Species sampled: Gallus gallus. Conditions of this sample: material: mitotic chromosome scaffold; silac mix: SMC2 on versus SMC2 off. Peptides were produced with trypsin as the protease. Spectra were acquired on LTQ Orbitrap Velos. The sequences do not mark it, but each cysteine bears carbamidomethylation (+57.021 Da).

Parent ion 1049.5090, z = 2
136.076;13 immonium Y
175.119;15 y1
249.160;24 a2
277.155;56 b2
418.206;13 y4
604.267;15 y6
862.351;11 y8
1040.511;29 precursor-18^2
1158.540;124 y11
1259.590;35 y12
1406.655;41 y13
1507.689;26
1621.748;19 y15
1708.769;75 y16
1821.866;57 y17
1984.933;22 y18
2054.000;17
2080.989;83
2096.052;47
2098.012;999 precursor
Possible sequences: {"IYISNTFTPAKEEGEGGER": 0.99}
Formula: C91H140N24O33
Calculated mass: 2097.0015 Da
Intensity explained: 90%
Bond coverage: 11 of 18
Species: Gallus gallus
Order not shown by the fragments: N5-T6, P9-K11, G14-E15, G16-E18